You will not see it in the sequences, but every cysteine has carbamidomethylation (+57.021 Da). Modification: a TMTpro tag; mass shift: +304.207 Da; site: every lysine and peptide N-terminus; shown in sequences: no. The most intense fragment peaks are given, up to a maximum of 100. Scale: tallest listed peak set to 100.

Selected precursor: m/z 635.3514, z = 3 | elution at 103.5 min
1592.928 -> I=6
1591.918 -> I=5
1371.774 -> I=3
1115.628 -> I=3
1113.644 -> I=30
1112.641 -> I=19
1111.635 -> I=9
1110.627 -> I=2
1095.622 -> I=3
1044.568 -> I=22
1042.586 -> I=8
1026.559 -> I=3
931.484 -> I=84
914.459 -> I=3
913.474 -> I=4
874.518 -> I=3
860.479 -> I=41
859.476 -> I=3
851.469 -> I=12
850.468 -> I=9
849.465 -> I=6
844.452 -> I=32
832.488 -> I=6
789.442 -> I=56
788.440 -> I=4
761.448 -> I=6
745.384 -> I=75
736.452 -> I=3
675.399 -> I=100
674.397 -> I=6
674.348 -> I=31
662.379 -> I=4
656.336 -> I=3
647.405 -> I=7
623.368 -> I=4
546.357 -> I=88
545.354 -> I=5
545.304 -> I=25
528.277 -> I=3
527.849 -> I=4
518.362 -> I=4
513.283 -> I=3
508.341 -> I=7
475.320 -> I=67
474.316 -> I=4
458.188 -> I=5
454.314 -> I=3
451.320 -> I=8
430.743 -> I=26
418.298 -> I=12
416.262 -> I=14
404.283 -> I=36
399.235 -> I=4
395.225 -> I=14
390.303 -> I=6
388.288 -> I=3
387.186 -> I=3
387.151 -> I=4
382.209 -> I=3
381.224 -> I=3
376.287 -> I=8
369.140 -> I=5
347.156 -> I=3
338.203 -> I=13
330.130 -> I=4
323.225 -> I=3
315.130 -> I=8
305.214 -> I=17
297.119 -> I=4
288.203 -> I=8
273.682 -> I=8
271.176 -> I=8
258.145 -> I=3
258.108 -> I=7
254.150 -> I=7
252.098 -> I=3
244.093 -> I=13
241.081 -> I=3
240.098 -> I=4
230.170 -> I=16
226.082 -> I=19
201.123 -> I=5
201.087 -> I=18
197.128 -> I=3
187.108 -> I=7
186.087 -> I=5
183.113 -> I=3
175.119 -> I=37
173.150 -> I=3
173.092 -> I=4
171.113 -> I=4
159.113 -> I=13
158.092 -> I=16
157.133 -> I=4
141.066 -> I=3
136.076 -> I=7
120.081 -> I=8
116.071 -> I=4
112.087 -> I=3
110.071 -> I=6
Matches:
1. VAAENALSVAEEQIR - 99%
Monoisotopic mass: 1903.0335 Da | Mass error: -0.6 ppm | Explained intensity: 74% | Bonds covered: 14 of 14 | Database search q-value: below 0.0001 | Precursor neutral mass: 1903.032 Da | Stretches of unproven order: none
Fragment matches:
112.087: imm. R-NH3
158.092: y1-NH3
159.113: SV-CO internal
171.113: VA internal
173.092: AE-CO internal
175.119: y1
183.113: LS-H2O internal
186.087: NA internal
187.108: SV internal
201.087: AE internal
201.123: LS internal
226.082: EN-H2O internal
240.098: EQ-H2O internal
244.093: EN internal
258.108: EQ internal
258.145: SVA internal
271.176: y2-NH3
288.203: y2
297.119: AEN-H2O internal
305.214: tag ion
315.130: AEN internal
330.130: AEE internal
369.140: EEQ-H2O internal
376.287: a1
387.151: EEQ internal
387.186: SVAE internal
399.235: y3-NH3
404.283: b1
416.262: y3
458.188: AEEQ internal
475.320: b2
518.362: a3
528.277: y4-NH3
545.304: y4
546.357: b3
647.405: a4
656.336: y5-H2O
674.348: y5
675.399: b4
745.384: y6
761.448: a5
789.442: b5
832.488: a6
844.452: y7
860.479: b6
913.474: y8-H2O
914.459: y8-NH3
931.484: y8
1026.559: y9-H2O
1042.586: b8-H2O
1044.568: y9

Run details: Sample: Homo sapiens. Proteolysis was carried out with trypsin. The measurements used Orbitrap Exploris 480 as the mass spectrometer and HCD for fragmentation.